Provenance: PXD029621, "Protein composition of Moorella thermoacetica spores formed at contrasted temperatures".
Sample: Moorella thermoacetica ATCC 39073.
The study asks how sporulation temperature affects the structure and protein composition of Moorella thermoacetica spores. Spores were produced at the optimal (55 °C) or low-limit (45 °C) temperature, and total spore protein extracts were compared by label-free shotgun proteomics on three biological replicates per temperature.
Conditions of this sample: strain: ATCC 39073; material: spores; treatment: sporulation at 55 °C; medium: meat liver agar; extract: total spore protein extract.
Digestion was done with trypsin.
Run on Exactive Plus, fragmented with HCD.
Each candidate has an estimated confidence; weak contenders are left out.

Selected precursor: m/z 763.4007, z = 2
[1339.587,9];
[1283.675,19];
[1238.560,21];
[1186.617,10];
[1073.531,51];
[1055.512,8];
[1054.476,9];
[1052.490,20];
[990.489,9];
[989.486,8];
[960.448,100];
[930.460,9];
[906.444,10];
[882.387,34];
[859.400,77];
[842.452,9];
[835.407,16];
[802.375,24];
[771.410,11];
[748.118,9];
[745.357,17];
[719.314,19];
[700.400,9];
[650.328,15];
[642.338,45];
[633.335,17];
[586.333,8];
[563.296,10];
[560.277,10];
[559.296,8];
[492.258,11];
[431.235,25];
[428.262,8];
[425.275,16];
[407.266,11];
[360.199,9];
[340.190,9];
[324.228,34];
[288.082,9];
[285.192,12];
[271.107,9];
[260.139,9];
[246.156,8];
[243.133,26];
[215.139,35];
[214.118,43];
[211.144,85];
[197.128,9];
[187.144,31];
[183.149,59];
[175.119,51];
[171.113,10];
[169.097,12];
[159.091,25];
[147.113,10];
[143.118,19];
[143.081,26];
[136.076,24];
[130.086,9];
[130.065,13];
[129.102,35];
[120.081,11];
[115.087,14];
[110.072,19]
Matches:
* LEPLLTGGGQEAGQR (99%)
Chemical formula: C64H108N20O23
Explained intensity: 43%
Order taken from the database: L1-E2, G9-Q10, G13-Q14
Ions assigned:
[1339.587,9] [none];
[1283.675,19] [y13];
[1238.560,21] [none];
[1186.617,10] [y12];
[1073.531,51] [y11];
[1055.512,8] [y11-H2O];
[1054.476,9] [none];
[1052.490,20] [none];
[990.489,9] [none];
[989.486,8] [none];
[960.448,100] [y10];
[930.460,9] [none];
[906.444,10] [none];
[882.387,34] [none];
[859.400,77] [y9];
[842.452,9] [none];
[835.407,16] [none];
[802.375,24] [y8];
[771.410,11] [none];
[748.118,9] [none];
[745.357,17] [y7];
[719.314,19] [none];
[700.400,9] [none];
[650.328,15] [none];
[642.338,45] [y13^2+];
[633.335,17] [y13-H2O^2+];
[586.333,8] [none];
[563.296,10] [none];
[560.277,10] [y5];
[559.296,8] [none];
[492.258,11] [none];
[431.235,25] [y4];
[428.262,8] [none];
[425.275,16] [internal-PLLT];
[407.266,11] [none];
[360.199,9] [y3];
[340.190,9] [b3];
[324.228,34] [internal-PLL];
[288.082,9] [none];
[285.192,12] [none];
[271.107,9] [none];
[260.139,9] [none];
[246.156,8] [none];
[243.133,26] [b2];
[215.139,35] [a2];
[214.118,43] [none];
[211.144,85] [none];
[197.128,9] [none];
[187.144,31] [none];
[183.149,59] [none];
[175.119,51] [y1];
[171.113,10] [none];
[169.097,12] [none];
[159.091,25] [none];
[147.113,10] [none];
[143.118,19] [none];
[143.081,26] [none];
[136.076,24] [none];
[130.086,9] [none];
[130.065,13] [none];
[129.102,35] [none];
[120.081,11] [none];
[115.087,14] [none];
[110.072,19] [none]